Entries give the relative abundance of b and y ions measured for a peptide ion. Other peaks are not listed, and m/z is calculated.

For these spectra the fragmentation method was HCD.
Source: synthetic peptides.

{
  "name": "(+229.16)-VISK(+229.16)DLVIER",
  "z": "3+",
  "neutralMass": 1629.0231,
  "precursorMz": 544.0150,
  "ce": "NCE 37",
  "msms": {"1301.799": [11, "y9"],"1188.715": [4, "y8"],"744.425": [10, "y6"],"728.463": [54, "b9²⁺"],"663.942": [21, "b8²⁺"],"651.403": [38, "y9²⁺"],"629.398": [59, "y5"],"607.400": [93, "b7²⁺"],"594.861": [14, "y8²⁺"],"557.865": [80, "b6²⁺"],"551.345": [5, "y7²⁺"],"529.355": [7, "b3"],"516.314": [15, "y4"],"501.323": [100, "b5²⁺"],"443.810": [3, "b4²⁺"],"442.323": [11, "b2"],"417.246": [7, "y3"],"329.239": [23, "b1"],"304.162": [6, "y2"],"175.119": [88, "y1"]}
}

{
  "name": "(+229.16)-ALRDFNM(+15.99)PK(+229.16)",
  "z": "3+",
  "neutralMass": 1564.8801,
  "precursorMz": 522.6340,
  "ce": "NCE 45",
  "msms": {"1152.603": [1, "y7"],"946.531": [15, "b6"],"832.488": [6, "b5"],"685.419": [7, "b4"],"620.364": [2, "y3"],"570.393": [4, "b3"],"473.769": [26, "b6²⁺"],"473.328": [100, "y2"],"416.748": [7, "b5²⁺"],"414.291": [27, "b2"],"376.276": [57, "y1"],"343.213": [48, "b4²⁺"],"301.207": [29, "b1"],"285.700": [14, "b3²⁺"],"237.168": [17, "y2²⁺"]}
}

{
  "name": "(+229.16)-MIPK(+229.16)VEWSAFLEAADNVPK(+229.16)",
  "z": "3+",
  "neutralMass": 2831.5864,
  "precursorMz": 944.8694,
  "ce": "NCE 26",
  "msms": {"1676.885": [1, "y13"],"1647.933": [2, "b10"],"1500.865": [2, "b9"],"1490.805": [2, "y12"],"1429.828": [1, "b8"],"1403.773": [2, "y11"],"1342.796": [1, "b7"],"1332.736": [4, "y10"],"1236.699": [2, "y18²⁺"],"1185.668": [6, "y9"],"1180.640": [27, "b17²⁺"],"1180.157": [10, "y17²⁺"],"1156.716": [3, "b6"],"1131.106": [17, "b16²⁺"],"1074.084": [21, "b15²⁺"],"1072.584": [12, "y8"],"1027.674": [1, "b5"],"1016.571": [11, "b14²⁺"],"981.052": [26, "b13²⁺"],"945.534": [100, "b12²⁺"],"943.541": [14, "y7"],"928.605": [1, "b4"],"881.012": [29, "b11²⁺"],"872.504": [15, "y6"],"824.470": [39, "b10²⁺"],"801.467": [14, "y5"],"750.936": [27, "b9²⁺"],"715.418": [15, "b8²⁺"],"686.440": [16, "y4"],"671.901": [9, "b7²⁺"],"578.862": [16, "b6²⁺"],"572.397": [7, "y3"],"514.341": [3, "b5²⁺"],"474.295": [10, "b2"],"473.328": [91, "y2"],"464.806": [2, "b4²⁺"],"376.276": [5, "y1"],"361.211": [9, "b1"]}
}

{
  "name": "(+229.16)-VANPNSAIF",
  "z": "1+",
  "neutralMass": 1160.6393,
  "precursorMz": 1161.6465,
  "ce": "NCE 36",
  "msms": {"996.568": [3, "b8"],"883.484": [15, "b7"],"812.446": [26, "b6"],"725.414": [20, "b5"],"648.335": [2, "y6"],"611.371": [12, "b4"],"514.319": [100, "b3"],"400.276": [71, "b2"],"329.239": [69, "b1"],"279.170": [1, "y2"]}
}

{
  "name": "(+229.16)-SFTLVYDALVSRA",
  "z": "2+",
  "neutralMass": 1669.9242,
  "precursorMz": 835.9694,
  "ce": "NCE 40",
  "msms": {"1425.783": [2, "b11"],"1354.737": [5, "y12"],"1338.751": [1, "b10"],"1239.682": [6, "b9"],"1207.668": [9, "y11"],"1126.598": [18, "b8"],"1106.620": [8, "y10"],"1055.561": [29, "b7"],"993.536": [9, "y9"],"940.534": [6, "b6"],"894.468": [13, "y8"],"791.446": [4, "b12²⁺"],"777.471": [53, "b5"],"731.405": [7, "y7"],"678.402": [64, "b4"],"616.378": [100, "y6"],"565.318": [44, "b3"],"545.341": [34, "y5"],"464.271": [24, "b2"],"432.257": [6, "y4"],"333.188": [9, "y3"],"317.202": [40, "b1"],"246.156": [5, "y2"]}
}

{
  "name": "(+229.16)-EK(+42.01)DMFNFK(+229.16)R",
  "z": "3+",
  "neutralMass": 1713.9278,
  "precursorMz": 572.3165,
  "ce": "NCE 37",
  "msms": {"1356.730": [1, "y8"],"1186.624": [2, "y7"],"1183.566": [2, "b7"],"1036.497": [6, "b6"],"940.557": [2, "y5"],"922.454": [4, "b5"],"775.386": [22, "b4"],"770.915": [22, "b8²⁺"],"678.868": [14, "y8²⁺"],"644.345": [82, "b3"],"593.816": [5, "y7²⁺"],"536.302": [100, "y6²⁺"],"532.377": [1, "y2"],"529.318": [9, "b2"],"470.782": [3, "y5²⁺"],"397.248": [3, "y4²⁺"],"359.213": [10, "b1"],"340.226": [4, "y3²⁺"],"322.676": [12, "b3²⁺"],"266.692": [2, "y2²⁺"],"265.163": [2, "b2²⁺"],"175.119": [26, "y1"]}
}

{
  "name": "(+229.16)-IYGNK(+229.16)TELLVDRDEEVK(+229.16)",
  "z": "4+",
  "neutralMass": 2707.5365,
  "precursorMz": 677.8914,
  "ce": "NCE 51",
  "msms": {"1004.557": [6, "y6"],"848.456": [24, "y5"],"787.435": [3, "y11²⁺"],"745.953": [4, "b9²⁺"],"733.429": [18, "y4"],"702.393": [3, "b14³⁺"],"689.411": [19, "b8²⁺"],"677.382": [23, "b4"],"659.379": [3, "b13³⁺"],"632.869": [71, "b7²⁺"],"604.387": [22, "y3"],"568.347": [17, "b6²⁺"],"563.339": [26, "b3"],"517.824": [19, "b5²⁺"],"506.318": [31, "b2"],"502.782": [13, "y6²⁺"],"475.344": [42, "y2"],"376.276": [100, "y1"],"343.254": [100, "b1"]}
}

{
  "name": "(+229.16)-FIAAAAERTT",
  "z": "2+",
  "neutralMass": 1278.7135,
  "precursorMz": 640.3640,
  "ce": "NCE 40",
  "msms": {"1059.615": [4, "b8"],"903.489": [70, "y9"],"790.405": [39, "y8"],"774.471": [51, "b6"],"719.368": [16, "y7"],"703.434": [86, "b5"],"648.331": [12, "y6"],"632.397": [86, "b4"],"580.835": [5, "b9²⁺"],"577.294": [4, "y5"],"561.360": [68, "b3"],"530.311": [37, "b8²⁺"],"506.257": [6, "y4"],"490.323": [53, "b2"],"377.239": [100, "b1"],"360.188": [19, "y7²⁺"],"221.113": [14, "y2"],"120.066": [8, "y1"]}
}

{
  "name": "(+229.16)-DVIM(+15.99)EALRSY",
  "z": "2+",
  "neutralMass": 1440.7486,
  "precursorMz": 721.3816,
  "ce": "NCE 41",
  "msms": {"904.465": [10, "b6"],"833.428": [11, "b5"],"738.378": [17, "y6"],"704.385": [9, "b4"],"609.336": [39, "y5"],"587.329": [2, "b8²⁺"],"557.350": [69, "b3"],"538.298": [7, "y4"],"444.266": [69, "b2"],"425.214": [8, "y3"],"345.197": [100, "b1"],"269.113": [11, "y2"],"182.081": [12, "y1"]}
}

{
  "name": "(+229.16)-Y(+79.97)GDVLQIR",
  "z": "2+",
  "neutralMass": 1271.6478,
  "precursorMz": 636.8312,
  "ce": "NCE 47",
  "msms": {"985.459": [2, "b6"],"857.401": [8, "b5"],"800.462": [4, "y7"],"744.317": [29, "b4"],"743.441": [1, "y6"],"645.248": [100, "b3"],"628.414": [25, "y5"],"530.221": [4, "b2"],"529.346": [7, "y4"],"473.200": [6, "b1"],"416.262": [8, "y3"],"288.203": [13, "y2"],"175.119": [55, "y1"]}
}

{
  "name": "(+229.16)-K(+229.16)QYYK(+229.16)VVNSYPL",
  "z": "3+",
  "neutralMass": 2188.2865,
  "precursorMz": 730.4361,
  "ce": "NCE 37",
  "msms": {"1041.613": [2, "b4"],"981.077": [4, "b10²⁺"],"899.545": [28, "b9²⁺"],"878.550": [3, "b3"],"856.029": [38, "b8²⁺"],"799.008": [20, "b7²⁺"],"749.473": [25, "b6²⁺"],"715.487": [3, "b2"],"699.939": [23, "b5²⁺"],"587.428": [5, "b1"],"521.310": [3, "b4²⁺"],"439.779": [6, "b3²⁺"],"392.218": [4, "y3"],"358.247": [4, "b2²⁺"],"294.218": [4, "b1²⁺"],"229.155": [100, "y2"]}
}

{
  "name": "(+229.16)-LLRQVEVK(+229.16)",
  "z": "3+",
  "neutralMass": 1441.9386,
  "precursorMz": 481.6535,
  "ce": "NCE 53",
  "msms": {"831.514": [2, "y5"],"703.455": [3, "y4"],"612.439": [16, "b3"],"604.387": [9, "y3"],"494.311": [2, "y6²⁺"],"484.808": [4, "b6²⁺"],"475.344": [19, "y2"],"456.338": [37, "b2"],"420.287": [2, "b5²⁺"],"376.276": [46, "y1"],"370.753": [6, "b4²⁺"],"343.254": [100, "b1"],"306.723": [26, "b3²⁺"]}
}